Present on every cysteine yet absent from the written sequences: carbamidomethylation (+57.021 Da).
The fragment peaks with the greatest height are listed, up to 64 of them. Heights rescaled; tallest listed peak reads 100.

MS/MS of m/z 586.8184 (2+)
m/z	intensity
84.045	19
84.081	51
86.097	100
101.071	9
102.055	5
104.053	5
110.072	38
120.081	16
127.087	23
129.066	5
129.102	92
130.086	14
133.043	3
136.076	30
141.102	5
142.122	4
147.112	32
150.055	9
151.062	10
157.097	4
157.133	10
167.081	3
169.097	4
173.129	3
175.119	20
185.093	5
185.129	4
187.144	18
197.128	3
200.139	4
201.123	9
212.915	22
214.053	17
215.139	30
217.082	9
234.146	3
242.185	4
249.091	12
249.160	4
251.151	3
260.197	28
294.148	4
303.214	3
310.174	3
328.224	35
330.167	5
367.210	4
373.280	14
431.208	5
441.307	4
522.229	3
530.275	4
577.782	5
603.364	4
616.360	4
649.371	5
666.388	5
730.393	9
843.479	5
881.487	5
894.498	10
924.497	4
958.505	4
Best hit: ITDLSIVHM[+15.9949]K [high]
PTMs: oxidation on M9
Elemental formula: C51H89N13O16S
Precursor error: -4.1 ppm
Protein match: VWFA domain-containing protein (DPMN_143807, A0A9D4JKC9)
Precursor neutral mass: 1171.622 Da
Order not shown by the fragments: I1-T2, I6-V7
Marked peaks: 84.081 Imm-K-NH3 | 86.097 Imm-L/I | 104.053 Imm-M | 110.072 Imm-H | 129.102 y1-H2O | 130.086 y1-NH3 | 147.112 y1 | 187.144 a2 | 197.128 b2-H2O | 215.139 b2 | 294.148 y2 | 330.167 b3 | 367.210 y3-CH4SO | 431.208 y3 | 530.275 b5 | 730.393 y6 | 843.479 y7 | 958.505 y8

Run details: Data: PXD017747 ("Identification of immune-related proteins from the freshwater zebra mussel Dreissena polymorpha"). The sample was obtained from Dreissena polymorpha. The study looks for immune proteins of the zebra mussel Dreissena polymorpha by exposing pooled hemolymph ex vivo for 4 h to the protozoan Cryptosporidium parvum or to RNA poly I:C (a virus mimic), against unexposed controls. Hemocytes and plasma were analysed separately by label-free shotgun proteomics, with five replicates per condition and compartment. Protease for the digest: trypsin. Tandem mass spectra were obtained on Q Exactive HF.